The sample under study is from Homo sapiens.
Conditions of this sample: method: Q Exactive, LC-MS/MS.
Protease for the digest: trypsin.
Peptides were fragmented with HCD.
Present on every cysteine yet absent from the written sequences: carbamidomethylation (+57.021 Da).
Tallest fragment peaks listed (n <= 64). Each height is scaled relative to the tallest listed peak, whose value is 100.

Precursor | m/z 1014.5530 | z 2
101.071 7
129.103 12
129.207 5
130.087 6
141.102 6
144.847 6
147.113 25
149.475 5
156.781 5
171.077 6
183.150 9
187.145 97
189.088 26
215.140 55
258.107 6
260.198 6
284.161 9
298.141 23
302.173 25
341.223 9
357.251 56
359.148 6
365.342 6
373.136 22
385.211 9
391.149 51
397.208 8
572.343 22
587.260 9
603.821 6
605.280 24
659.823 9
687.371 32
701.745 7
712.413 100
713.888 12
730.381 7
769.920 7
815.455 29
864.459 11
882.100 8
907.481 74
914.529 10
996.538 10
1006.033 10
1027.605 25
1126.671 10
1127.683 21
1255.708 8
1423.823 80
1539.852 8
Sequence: TISTSDPAEVLVKN(deam)SQPIK
How sure: 0.98
Elemental formula: C88H150N22O32
Theoretical neutral mass: 2027.0787 Da
Error: +6.3 ppm
Backbone bonds with an ion: 14 of 18
Source protein: Protein LYRIC (MTDH, Q86UE4)
Protein's organism: Homo sapiens
Neutral mass: 2027.091 Da
Marked peaks: {"712.41": "y13^2", "187.15": "a2", "1423.82": "y13", "907.48": "y17^2", "357.25": "y3", "215.14": "b2", "391.15": "int(STSD)", "687.37": "y6", "815.46": "y7", "189.09": "int(ST)", "302.17": "b3", "1027.61": "y9", "147.11": "y1", "605.28": "b6", "298.14": "int(PAE)", "572.34": "y5", "129.10": "y1-18", "914.53": "y8", "1126.67": "y10", "1006.03": "precursor-17^2", "587.26": "b6-18", "284.16": "b3-18", "385.21": "b4-18", "1255.71": "y11", "397.21": "int(PAEV)", "101.07": "immonium Q", "769.92": "y14^2", "171.08": "int(ST-18)", "260.20": "y2", "130.09": "y1-17"}